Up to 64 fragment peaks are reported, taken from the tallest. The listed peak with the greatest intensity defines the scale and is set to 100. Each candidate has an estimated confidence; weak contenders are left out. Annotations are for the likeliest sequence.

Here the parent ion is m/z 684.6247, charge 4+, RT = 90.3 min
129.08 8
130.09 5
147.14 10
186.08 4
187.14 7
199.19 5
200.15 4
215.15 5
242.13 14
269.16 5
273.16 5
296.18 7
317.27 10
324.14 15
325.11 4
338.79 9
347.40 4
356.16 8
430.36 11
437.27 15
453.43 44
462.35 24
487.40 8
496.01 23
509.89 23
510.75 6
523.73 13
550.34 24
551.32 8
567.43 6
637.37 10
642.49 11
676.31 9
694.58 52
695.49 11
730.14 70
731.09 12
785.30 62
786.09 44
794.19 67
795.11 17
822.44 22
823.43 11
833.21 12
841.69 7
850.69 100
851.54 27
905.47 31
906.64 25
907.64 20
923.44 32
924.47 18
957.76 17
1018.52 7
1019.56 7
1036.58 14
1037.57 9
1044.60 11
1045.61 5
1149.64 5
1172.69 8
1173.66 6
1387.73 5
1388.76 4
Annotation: y1 147.14 | y3 317.27 | y4 430.36 | y9 1044.60 | y10 1172.69 | y12 1387.73 | y12++ 694.58 | y13++ 730.14 | y14++ 794.19 | y15++ 850.69 | y15+++ 567.43 | y17++ 957.76 | b2 324.14 | b3 437.27 | b4 550.34 | b5 637.37 | b7 822.44 | b8 923.44 | b8++ 462.35 | b9 1036.58 | b10 1149.64 | y1-H2O 129.08 | y2-H2O 242.13 | y15-H2O++ 841.69 | b6-H2O 676.31 | b8-H2O 905.47 | b9-H2O 1018.52 | b9-NH3 1019.56 | a2 296.18 | b4 13C 551.32 | b7 13C 823.43 | b8 13C 924.47 | b9 13C 1037.57 | y9 13C 1045.61 | y10 13C 1173.66 | y12 13C 1388.76
Ranking:
- HWIISGQTLLQASQQDLEKELGIK	0.99
Mods: none
Monoisotopic mass: 2734.4654 Da
Bonds covered: 15 of 23
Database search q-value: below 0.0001
Protein: Liprin-beta-1 (Ppfibp1, Q8C8U0)
Location: 629-652

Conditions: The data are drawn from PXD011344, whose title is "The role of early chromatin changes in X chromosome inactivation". Species of origin: Mus musculus. Nuclear extracts, anti-FLAG M2 magnetic bead IP, on-bead trypsin/LysC digestion, C18 StageTip desalting; nano-LC on 50 cm C18 column, 100 min gradient, Orbitrap Fusion with HCD fragmentation and ion trap MS2; label-free quantification. Experimental condition: strain: TX1072 female embryonic stem cell line or derived clone; material: embryonic stem cell nuclear extract; extract: anti-FLAG immunoprecipitation, on-bead digest. Digestion was done with trypsin. Acquisition details: instrument Orbitrap Fusion, fragmentation HCD. Fragment m/z values are accurate only to about 0.5.